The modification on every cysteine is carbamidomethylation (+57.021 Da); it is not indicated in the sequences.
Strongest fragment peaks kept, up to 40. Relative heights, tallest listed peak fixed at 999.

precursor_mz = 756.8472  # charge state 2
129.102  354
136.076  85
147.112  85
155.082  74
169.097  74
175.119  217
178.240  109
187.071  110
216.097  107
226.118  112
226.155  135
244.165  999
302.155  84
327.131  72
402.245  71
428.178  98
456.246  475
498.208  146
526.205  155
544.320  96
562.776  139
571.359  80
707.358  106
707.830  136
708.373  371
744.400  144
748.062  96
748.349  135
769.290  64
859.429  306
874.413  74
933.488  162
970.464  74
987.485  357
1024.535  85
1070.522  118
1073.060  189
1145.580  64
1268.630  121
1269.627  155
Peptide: (pyro)-QNYHQDAEAAINR - 0.99
PTMs: cyclisation to pyroglutamate on the N-terminus; Theoretical neutral mass: 1511.6753 Da; Precursor error: +3.0 ppm; Cleavages seen: 7 of 12; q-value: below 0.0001; Organism: Mus musculus; Order taken from the database: Q1-Y3, A7-E8, I11-N12
Assignments: immonium Y (136.076) | y1 (175.119) | y3 (402.245) | a4 (498.208) | b4 (526.205) | y5 (544.320) | y10++ (562.776) | y7 (744.400) | b6 (769.290) | y8 (859.429) | y9-NH3 (970.464) | y9 (987.485)

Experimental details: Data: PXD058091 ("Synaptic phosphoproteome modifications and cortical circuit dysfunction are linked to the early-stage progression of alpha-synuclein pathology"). Material from Mus musculus was analysed. The sample: strain: C57; material: sensorimotor cortex homogenate; treatment: alpha-synuclein preformed fibrils; time: 3 months post-injection; extract: phosphopeptide enrichment (PolyMAC). Digest: trypsin. Measured on Orbitrap Fusion Lumos (HCD).